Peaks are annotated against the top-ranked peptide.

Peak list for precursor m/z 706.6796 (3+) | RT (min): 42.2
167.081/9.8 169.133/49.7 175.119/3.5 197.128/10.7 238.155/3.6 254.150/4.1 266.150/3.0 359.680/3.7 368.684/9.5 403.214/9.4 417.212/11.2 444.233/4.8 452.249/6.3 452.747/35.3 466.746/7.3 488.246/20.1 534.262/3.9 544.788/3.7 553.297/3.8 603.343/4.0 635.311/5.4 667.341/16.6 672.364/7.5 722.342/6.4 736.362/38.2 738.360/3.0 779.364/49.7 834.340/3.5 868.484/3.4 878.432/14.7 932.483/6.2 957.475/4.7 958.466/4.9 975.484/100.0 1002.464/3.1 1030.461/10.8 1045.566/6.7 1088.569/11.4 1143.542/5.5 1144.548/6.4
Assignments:
- 175.12: y1
- 534.26: y5
- 635.31: y6
- 722.34: y7
- 779.36: y8
- 878.43: y9
- 975.48: y10
- 488.25: y10++
- 1088.57: y11
- 544.79: y11++
- 452.25: b1
- 553.30: b2
- 667.34: b3
- 834.34: b4
- 1030.46: b6
- 1143.54: b7
- 957.48: y10-H2O
- 958.47: y10-NH3
- 603.34: b3-CH4SO
- 736.36: b4-H3PO4
- 932.48: b6-H3PO4
- 1045.57: b7-H3PO4
- 1002.46: a6
- 169.13: internal PV-CO
- 197.13: internal PV
- 254.15: internal PVG
- 1144.55: b7 iso1
Best match: [+304.2071]-M[+15.9949]TNS[+79.9663]PVLPVGSTTNGSR (confidence 99%)
Modifications: a TMTpro tag on the N-terminus, oxidation on M1 and phosphorylation on S4
Intensity explained: 78%
Cleavages seen: 12 of 16
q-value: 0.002
Source protein: Zinc finger E-box-binding homeobox 1 (ZEB1, P37275)
Protein's organism: Homo sapiens
Order not fixed by the main ion series: P5-V6, T13-S16

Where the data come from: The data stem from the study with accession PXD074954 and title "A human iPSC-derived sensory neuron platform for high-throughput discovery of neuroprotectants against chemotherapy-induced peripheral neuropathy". Biological source: Homo sapiens. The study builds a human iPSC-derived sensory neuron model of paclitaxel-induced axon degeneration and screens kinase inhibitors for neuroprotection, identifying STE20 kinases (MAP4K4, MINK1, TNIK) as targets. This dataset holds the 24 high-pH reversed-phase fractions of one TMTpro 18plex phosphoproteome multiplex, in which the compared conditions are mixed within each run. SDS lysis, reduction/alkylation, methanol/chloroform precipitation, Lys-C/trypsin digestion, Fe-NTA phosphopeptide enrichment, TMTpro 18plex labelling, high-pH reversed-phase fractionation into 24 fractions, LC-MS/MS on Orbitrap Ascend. Sample details: run type: fraction series; extract: Fe-NTA phosphopeptide enrichment; fraction: 22. The enzyme used for digestion was trypsin. Which instrument and fragmentation? Orbitrap Ascend and HCD.